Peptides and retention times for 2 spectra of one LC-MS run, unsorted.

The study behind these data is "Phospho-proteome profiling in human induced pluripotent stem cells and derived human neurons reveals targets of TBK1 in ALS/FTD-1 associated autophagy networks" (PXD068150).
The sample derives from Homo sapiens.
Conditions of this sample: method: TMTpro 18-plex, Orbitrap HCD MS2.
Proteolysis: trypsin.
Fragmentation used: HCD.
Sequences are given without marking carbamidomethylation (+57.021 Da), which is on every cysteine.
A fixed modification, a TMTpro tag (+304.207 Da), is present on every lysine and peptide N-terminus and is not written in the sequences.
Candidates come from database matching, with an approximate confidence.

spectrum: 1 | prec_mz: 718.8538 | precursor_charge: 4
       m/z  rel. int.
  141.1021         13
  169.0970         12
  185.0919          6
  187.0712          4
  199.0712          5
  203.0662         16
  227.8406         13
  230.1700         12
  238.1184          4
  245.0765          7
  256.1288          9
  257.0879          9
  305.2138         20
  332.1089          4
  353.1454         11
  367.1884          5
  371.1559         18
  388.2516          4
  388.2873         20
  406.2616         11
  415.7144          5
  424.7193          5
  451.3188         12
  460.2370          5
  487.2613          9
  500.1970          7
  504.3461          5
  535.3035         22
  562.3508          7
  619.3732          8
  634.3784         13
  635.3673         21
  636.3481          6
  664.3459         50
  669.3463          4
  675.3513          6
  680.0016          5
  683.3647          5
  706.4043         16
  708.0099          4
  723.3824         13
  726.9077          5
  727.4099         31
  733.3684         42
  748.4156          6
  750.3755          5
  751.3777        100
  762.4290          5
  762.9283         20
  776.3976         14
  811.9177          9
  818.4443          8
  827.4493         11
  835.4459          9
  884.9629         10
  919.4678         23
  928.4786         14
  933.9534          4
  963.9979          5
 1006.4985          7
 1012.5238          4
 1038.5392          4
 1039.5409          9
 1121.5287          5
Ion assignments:
- y6 2+, 683.3647
- y8 2+ +GE, 776.3976
- y9 2+ +A, 811.9177
- y11 2+ +DE, 933.9534
- y14 3+ +PAS, 708.0099
- b1 +T, 406.2616
- b2 +E, 535.3035
- b3 +E, 664.3459
- b4 +S, 751.3777
- b6 +PA, 919.4678
- b7 +S, 1006.4985
- b8 +D, 1121.5287
- y2-H3PO4, 203.0662
- y3-H3PO4, 635.3673
- y4-H3PO4, 706.4043
- y5-H3PO4, 835.4459
- y6-H3PO4 2+, 634.3784
- y8-H3PO4 2+, 727.4099
- y9-H3PO4 2+, 762.9283
- y10-H3PO4 2+, 827.4493
- y11-H3PO4 2+, 884.9629
- y12-H3PO4 2+, 928.4786
- y13-H3PO4 2+, 963.9979
- y14-H3PO4 2+, 1012.5238
- b4-H2O, 733.3684
- a3, 636.3481
- a4, 723.3824
- internal PA-CO, 141.1021
- internal PA, 169.0970
- internal SP, 185.0919
- internal GE, 187.0712
- internal SPA-H2O, 238.1184
- internal DE, 245.0765
- internal SPA, 256.1288
- internal SDE, 332.1089
- internal PASD, 371.1559
- internal PASDE, 500.1970
- internal AK, 504.3461
- internal EK, 562.3508
- internal GEK, 619.3732
- internal GEKE, 748.4156
- internal EKEA, 762.4290
- intact tag, 305.2138
Leading candidate: TEESPASDEAGEKEAKS(+79.97)D - secure, 99%
RT (min): 111.4

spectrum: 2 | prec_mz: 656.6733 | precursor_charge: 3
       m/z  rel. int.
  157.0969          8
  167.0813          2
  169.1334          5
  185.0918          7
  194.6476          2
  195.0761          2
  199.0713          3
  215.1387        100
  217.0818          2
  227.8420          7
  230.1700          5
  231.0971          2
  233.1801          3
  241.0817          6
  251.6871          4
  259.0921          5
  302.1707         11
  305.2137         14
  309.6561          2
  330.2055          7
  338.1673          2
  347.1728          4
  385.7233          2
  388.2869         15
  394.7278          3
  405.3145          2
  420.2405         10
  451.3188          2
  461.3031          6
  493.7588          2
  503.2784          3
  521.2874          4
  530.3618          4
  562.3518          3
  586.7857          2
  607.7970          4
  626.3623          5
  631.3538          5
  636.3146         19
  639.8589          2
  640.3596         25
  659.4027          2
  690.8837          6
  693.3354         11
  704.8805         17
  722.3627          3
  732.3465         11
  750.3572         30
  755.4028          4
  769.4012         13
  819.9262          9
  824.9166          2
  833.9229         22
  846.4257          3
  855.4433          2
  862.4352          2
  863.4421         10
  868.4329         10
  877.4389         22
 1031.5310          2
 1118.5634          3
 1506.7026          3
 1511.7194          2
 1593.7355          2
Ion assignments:
- y2 +PV, 215.1387
- y3 +S, 302.1707
- b1 +D, 420.2405
- b2 +T, 521.2874
- b3 +D, 636.3146
- b4 +G, 693.3354
- b5 +G, 750.3572
- b7 2+ +PK, 640.3596
- b8 2+ +E, 704.8805
- b9 2+ +E, 769.4012
- b10 2+ +E, 833.9229
- b11 2+ +S, 877.4389
- b2-H2O, 503.2784
- b5-H2O, 732.3465
- b7-H2O 2+, 631.3538
- b10-H2O 2+, 824.9166
- b11-H2O 2+, 868.4329
- a5, 722.3627
- internal SP-CO, 157.0969
- internal SP-H2O, 167.0813
- internal SP, 185.0918
- internal TD-H2O, 199.0713
- internal TD, 217.0818
- internal EE-CO, 231.0971
- internal EE-H2O, 241.0817
- internal EE, 259.0921
- internal PK, 530.3618
- internal KE, 562.3518
- internal PKE, 659.4027
- intact tag, 305.2137
Leading candidate: DTDGGPKEEESPV - secure, 99%
RT (min): 113.4